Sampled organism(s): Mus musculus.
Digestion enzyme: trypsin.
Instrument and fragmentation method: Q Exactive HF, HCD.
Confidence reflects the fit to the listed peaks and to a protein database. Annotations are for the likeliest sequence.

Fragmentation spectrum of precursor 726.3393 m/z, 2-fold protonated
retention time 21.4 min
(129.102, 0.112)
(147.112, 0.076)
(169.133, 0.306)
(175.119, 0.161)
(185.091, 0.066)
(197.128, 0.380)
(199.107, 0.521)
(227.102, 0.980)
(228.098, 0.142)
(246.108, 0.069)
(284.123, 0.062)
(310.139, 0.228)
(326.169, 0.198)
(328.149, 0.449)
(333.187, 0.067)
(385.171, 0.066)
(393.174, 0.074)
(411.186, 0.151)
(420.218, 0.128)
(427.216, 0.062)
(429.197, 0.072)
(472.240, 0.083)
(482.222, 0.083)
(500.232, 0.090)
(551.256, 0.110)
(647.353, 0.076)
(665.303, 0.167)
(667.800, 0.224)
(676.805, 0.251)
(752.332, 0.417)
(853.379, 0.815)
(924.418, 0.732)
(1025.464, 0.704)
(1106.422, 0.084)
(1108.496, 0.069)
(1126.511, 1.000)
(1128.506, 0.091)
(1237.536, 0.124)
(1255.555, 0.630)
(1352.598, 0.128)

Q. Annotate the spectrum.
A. a2 169.133, y1 175.119, b2 197.128, int(PE-CO) 199.107, int(PE) 227.102, int(SGT-H2O) 228.098, int(SGT) 246.108, int(PET-H2O) 310.139, b3 326.169, int(PET) 328.149, y3 333.187, y4 420.218, b4 427.216, int(PETT) 429.197, int(PETTA) 500.232, y5 551.256, y6 665.303, y13-H2O 2+ 667.800, y13 2+ 676.805, y7 752.332, y8 853.379, y9 924.418, y10 1025.464, y11-H2O 1108.496, y11 1126.511, y12-H2O 1237.536, y12 1255.555, y13 1352.598

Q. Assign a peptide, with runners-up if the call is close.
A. VPETTATSNMSGTR
Probability correct: 0.99
Competing matches: none close

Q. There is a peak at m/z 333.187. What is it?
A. The ion at m/z 333.187 is y3, corresponding to the last 3 residues (GTR), charge 1+.

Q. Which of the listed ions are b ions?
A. b2, b3 and b4.

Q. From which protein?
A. Testis-expressed protein 101 (Tex101, Q9JMI7), residues 126 to 139.